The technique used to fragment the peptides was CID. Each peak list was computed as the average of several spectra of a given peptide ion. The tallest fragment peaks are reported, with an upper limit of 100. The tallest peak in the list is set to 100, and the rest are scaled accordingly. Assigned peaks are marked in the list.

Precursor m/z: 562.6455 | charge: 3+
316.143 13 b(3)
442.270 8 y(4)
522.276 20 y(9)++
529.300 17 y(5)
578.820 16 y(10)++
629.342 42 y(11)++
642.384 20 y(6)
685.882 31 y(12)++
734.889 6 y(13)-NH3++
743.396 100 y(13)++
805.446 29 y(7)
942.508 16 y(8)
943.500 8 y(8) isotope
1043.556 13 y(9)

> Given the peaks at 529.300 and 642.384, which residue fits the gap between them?
A residue mass of 113.084, that of leucine or isoleucine (L/I), matches the observed gap of 113.084.

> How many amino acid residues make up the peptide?
The peptide has 15 residues.

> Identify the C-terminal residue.
Arginine, written R.

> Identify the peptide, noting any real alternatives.
SLDLTITHYLSGPLR - confident, 99%

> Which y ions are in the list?
y4, y5, y6, y7, y8, y9, y10, y11, y12 and y13.

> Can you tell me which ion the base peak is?
Identity of m/z 743.396: y(13)++ - the last 13 residues (DLTITHYLSGPLR), charge 2+.